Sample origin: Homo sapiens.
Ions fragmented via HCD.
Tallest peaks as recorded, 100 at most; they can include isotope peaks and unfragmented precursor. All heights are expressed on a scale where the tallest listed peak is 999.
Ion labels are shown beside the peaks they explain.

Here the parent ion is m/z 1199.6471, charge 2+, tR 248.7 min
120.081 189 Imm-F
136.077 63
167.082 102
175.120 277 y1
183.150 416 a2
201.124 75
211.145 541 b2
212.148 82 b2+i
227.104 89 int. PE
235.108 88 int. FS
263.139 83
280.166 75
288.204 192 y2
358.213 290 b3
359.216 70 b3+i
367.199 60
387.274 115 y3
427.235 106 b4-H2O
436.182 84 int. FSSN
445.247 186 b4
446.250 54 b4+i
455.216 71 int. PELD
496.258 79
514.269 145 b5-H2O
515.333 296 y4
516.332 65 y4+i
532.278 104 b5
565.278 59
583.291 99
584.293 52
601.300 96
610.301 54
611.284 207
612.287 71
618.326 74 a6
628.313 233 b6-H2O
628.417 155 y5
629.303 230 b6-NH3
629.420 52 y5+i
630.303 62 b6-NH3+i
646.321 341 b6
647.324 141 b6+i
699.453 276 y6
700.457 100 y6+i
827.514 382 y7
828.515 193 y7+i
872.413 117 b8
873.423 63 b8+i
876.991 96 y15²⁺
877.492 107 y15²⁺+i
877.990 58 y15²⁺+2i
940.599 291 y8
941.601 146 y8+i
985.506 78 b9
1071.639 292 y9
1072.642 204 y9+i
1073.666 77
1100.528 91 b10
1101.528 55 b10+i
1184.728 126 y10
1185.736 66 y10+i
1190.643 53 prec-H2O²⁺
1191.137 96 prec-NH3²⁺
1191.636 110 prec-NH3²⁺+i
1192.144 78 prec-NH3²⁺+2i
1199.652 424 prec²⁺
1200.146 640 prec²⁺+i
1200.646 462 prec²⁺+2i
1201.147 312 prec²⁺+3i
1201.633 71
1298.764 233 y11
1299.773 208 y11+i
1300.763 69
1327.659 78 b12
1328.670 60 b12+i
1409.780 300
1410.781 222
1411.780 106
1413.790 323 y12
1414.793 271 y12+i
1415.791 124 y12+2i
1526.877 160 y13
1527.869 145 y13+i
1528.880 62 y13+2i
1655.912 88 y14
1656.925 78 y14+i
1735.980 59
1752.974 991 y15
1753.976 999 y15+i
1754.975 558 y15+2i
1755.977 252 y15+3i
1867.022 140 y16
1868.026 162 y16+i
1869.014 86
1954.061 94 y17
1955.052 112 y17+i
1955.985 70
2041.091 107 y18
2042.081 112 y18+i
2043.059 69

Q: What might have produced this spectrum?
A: PLFSSNPELDNLMIQAIQVLR [near certain]

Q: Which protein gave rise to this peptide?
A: Homeobox protein Meis1 (MEIS1, O00470), residues 133 to 153; number of other genes with the same peptide: 2.

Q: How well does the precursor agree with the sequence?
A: The m/z calculates to 1199.6436, so the error is +2.9 ppm.